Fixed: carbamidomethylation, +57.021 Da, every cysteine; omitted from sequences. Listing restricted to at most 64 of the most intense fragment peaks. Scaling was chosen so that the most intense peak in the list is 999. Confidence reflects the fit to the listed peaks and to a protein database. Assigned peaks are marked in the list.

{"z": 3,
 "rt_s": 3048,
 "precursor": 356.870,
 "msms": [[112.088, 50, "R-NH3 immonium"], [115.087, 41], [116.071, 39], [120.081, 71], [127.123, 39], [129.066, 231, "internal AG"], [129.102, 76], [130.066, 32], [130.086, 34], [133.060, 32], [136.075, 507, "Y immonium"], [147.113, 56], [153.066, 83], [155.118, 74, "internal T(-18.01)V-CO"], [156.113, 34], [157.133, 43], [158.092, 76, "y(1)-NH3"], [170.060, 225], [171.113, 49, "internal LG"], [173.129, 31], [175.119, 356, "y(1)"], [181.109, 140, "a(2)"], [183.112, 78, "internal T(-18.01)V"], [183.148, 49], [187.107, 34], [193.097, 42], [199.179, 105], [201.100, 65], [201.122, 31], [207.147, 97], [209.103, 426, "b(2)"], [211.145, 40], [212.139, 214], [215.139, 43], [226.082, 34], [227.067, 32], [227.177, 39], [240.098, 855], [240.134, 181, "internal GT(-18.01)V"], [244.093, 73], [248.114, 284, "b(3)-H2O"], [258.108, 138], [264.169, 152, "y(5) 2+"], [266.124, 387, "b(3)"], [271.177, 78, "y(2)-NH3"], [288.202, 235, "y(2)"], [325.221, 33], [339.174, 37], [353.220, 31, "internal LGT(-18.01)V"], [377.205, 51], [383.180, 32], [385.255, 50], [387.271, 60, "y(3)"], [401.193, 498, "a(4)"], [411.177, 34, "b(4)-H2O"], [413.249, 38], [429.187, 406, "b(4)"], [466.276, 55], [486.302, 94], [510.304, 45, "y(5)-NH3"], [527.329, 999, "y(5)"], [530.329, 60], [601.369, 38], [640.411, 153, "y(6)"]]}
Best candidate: HAGYLGT(-18.01)VLR, probability 90%
PTMs: dehydration on T7
Molecular formula: C49H77N15O12
Monoisotopic mass: 1067.5876 Da
Share of listed intensity explained: 63%
Cleavages seen: 7 of 9
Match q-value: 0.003
Protein's organism: Cupriavidus metallidurans
Residues whose order the peaks leave open: H1-A2, G6-T7

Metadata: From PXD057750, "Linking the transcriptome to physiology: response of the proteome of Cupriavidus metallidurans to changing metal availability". Taxonomy: Cupriavidus metallidurans CH34. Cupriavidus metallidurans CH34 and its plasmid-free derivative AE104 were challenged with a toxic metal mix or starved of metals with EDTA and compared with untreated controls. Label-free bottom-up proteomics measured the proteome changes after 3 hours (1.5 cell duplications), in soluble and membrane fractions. Sample conditions: medium: Tris-buffered mineral salt medium with sodium gluconate. Digestion of the proteins employed trypsin. Instrument used: Orbitrap Exploris 480. Fragmentation used: HCD.